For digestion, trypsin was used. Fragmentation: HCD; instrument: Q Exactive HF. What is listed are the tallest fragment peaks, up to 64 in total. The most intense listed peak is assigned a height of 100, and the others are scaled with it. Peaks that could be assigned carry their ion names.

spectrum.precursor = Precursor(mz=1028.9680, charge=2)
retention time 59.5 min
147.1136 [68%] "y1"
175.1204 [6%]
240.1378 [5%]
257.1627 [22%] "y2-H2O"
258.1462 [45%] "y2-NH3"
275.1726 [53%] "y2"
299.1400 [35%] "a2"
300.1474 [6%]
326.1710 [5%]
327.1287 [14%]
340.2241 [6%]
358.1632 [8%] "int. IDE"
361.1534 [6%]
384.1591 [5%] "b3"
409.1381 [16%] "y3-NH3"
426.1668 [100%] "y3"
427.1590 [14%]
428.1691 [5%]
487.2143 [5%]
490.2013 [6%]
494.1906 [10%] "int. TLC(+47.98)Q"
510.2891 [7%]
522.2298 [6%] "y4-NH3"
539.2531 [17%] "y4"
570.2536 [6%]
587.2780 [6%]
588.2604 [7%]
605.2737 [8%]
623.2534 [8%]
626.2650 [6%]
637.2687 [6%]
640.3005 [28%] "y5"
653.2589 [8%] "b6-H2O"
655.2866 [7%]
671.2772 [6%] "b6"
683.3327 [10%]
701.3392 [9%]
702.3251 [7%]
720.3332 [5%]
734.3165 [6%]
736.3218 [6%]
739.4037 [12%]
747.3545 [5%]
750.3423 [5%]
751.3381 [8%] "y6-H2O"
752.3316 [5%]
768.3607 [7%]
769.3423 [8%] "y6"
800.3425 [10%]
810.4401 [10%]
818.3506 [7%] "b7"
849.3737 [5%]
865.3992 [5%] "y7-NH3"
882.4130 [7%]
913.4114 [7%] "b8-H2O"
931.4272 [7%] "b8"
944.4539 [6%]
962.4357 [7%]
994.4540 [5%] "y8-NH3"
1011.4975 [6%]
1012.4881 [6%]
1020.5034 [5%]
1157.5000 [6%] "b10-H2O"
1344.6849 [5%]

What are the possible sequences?
YYGGTEFIDELETLC(+47.98)QK - probable

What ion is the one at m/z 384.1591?
The peak at m/z 384.1591 is b3: the first 3 residues (YYG), charge 1+.

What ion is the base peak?
The signal at m/z 426.1668 is annotated y3: the last 3 residues (CQK), charge 1+.

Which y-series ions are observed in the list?
y1, y2, y3, y4, y5 and y6.

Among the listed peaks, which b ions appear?
b3, b6, b7 and b8.